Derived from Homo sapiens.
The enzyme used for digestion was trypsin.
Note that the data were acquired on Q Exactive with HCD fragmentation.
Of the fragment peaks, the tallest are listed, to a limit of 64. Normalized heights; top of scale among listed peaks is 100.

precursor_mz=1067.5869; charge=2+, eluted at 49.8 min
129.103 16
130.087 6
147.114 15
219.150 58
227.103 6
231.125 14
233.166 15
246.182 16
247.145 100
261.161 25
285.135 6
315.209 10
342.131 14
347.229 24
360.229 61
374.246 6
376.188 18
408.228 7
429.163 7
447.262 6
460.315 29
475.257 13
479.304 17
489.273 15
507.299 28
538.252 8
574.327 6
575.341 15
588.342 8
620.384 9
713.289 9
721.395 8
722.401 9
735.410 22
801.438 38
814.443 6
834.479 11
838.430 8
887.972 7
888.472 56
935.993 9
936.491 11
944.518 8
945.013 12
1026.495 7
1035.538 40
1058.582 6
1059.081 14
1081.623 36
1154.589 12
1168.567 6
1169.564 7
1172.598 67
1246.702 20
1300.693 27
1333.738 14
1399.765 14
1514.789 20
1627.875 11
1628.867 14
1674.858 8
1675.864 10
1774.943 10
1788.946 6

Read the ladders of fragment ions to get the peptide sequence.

Taking the precursor at m/z 1067.5869 with its charge of 2+, we get a neutral mass of 2133.159 Da.

y ladder, read from the C-terminal end, beginning with water plus a proton (19.018):
y1 147.114: +128.096 = K
y2 246.182: +99.068 = V
y3 347.229: +101.047 = T
y4 460.315: +113.086 = L/I
y5 575.341: +115.026 = D
y7 801.438: +226.097 = perhaps E + P (order unknown)
y8 888.472: +87.034 = S
y9 1035.538: +147.066 = F
y10 1172.598: +137.060 = H
y11 1300.693: +128.095 = K
y12 1399.765: +99.072 = V
y13 1514.789: +115.024 = D
y14 1627.875: +113.086 = L/I
y15 1774.943: +147.068 = F
From: last y ion; to: whole peptide (MH+); difference: 359.22 = an open gap

b-ion series, N-terminus onward, starting at 1.007 (a proton):
b2 247.145: +246.138 = perhaps F + V (order unknown)
b3 360.229: +113.084 = L/I
b4 507.299: +147.070 = F
b5 620.384: +113.085 = L/I
b6 735.410: +115.026 = D
b7 834.479: +99.069 = V
b ion 1246.702: +412.223 = an open gap
b ion 1333.738: +87.036 = S
b ion 1674.858: +341.120 = an open gap

Sequence with mass gaps: <gap 246.138>LFLDVKHFS<gap 226.097>DLTVK. Read L as L or I.

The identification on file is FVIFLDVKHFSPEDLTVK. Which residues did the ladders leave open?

Gap 246.138 -> FV (246.137)
Gap 226.097 -> PE (226.095)
Total: 2133.151 Da calculated, 2133.159 Da from the precursor.

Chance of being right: 99%
Fragment annotation: 147.114 (y1) | 246.182 (y2) | 347.229 (y3) | 460.315 (y4) | 575.341 (y5) | 801.438 (y7) | 888.472 (y8) | 1035.538 (y9) | 1172.598 (y10) | 1300.693 (y11) | 1399.765 (y12) | 1514.789 (y13) | 1627.875 (y14) | 814.443 (y14(2+)) | 1774.943 (y15) | 887.972 (y15(2+)) | 944.518 (y16(2+)) | 247.145 (b2) | 360.229 (b3) | 507.299 (b4) | 620.384 (b5) | 735.410 (b6) | 834.479 (b7) | 1246.702 (b10) | 1333.738 (b11) | 1674.858 (b14) | 129.103 (y1-18) | 130.087 (y1-17) | 1154.589 (y10-18) | 1081.623 (b9-18) | 935.993 (b16-18(2+)) | 936.491 (b16-17(2+)) | 219.150 (a2) | 479.304 (a4) | 1058.582 (p-18(2+)) | 1059.081 (p-17(2+)) | 227.103 (internal PE) | 233.166 (internal IF-28) | 261.161 (internal IF) | 285.135 (internal HF) | 342.131 (internal PED) | 374.246 (internal IFL) | 376.188 (internal FLD) | 429.163 (internal SPED) | 475.257 (internal FLDV) | 489.273 (internal IFLD) | 945.013 (y16(2+)+i) | 1628.867 (y14+i) | 1675.864 (b14+i)